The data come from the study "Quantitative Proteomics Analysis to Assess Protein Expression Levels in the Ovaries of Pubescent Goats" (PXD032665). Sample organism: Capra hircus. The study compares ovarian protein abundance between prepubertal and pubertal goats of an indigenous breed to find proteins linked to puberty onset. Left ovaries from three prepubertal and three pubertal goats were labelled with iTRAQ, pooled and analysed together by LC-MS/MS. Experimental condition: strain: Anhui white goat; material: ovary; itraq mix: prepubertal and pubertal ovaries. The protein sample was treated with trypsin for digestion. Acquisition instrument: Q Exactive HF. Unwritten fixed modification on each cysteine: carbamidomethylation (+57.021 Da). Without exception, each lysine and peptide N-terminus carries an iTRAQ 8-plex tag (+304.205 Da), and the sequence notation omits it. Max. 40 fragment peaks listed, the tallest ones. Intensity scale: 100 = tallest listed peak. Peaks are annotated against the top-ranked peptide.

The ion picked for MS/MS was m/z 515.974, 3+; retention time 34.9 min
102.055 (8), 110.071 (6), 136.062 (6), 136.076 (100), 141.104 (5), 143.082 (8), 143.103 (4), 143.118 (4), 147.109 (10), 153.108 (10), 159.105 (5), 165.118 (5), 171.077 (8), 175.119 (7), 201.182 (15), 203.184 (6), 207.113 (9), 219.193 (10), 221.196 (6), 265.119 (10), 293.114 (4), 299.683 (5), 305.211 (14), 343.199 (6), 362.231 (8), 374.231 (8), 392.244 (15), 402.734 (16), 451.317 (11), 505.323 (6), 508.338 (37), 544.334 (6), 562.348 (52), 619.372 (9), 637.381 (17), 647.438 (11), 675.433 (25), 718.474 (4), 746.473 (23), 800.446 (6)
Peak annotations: 451.317 -> y1; 508.338 -> y2; 637.381 -> y3; 800.446 -> y4; 392.244 -> b1; 505.323 -> b2; 562.348 -> b3; 675.433 -> b4; 746.473 -> b5; 619.372 -> y3-H2O; 544.334 -> b3-H2O; 647.438 -> a4; 718.474 -> a5; 265.119 -> int YE-CO; 293.114 -> int YE; 102.055 -> E immonium; 136.076 -> Y immonium; 305.211 -> intact tag
Sequences that fit:
#1 SIGLAYEGK	99%
Formula: C56[13C]14H116N16[15N]2O20 | Share of listed intensity explained: 68% | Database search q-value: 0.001 | Order not fixed by the main ion series: none